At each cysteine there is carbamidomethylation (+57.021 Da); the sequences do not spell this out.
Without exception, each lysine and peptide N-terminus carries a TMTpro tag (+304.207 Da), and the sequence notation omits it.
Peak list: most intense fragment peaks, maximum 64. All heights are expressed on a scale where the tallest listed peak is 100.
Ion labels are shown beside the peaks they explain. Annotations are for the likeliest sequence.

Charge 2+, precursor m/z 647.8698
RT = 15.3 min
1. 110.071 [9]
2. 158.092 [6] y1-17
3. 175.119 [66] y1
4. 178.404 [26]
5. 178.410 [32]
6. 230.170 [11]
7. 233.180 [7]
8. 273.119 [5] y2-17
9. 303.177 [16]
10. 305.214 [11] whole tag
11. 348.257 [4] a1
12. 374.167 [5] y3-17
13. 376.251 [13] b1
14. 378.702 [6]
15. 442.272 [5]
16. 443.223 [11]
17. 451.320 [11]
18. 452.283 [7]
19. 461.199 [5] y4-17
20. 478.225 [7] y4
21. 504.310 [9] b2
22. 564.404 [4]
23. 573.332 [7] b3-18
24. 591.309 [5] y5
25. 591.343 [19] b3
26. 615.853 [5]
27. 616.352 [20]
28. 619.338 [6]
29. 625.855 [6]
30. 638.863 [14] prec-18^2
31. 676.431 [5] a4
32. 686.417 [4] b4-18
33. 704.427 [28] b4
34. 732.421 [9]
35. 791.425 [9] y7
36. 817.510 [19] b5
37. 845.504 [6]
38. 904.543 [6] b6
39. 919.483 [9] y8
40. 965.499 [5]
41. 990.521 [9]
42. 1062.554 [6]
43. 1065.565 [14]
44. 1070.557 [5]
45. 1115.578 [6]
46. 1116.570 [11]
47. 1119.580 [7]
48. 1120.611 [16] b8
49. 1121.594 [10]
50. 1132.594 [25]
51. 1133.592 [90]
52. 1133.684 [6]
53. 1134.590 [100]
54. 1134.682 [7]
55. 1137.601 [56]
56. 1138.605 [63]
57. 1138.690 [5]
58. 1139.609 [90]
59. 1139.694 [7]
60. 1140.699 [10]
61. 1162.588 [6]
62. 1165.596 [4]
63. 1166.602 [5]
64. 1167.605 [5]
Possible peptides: {"AQSLLSTDR": "99%"}
Modified residues: only the fixed ones
Formula: C48[13C]7H96N14[15N]2O19
Calculated mass: 1293.7213 Da
Error: +2.9 ppm
Intensity explained: 27%
Protein: 26S proteasome non-ATPase regulatory subunit 11 (PSMD11, O00231)
Protein positions: 12-20

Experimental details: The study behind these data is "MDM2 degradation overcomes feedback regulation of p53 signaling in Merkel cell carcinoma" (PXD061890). The biological source of the sample is Homo sapiens. Protease: trypsin. MS2 spectra: HCD, acquired on Orbitrap Fusion Lumos.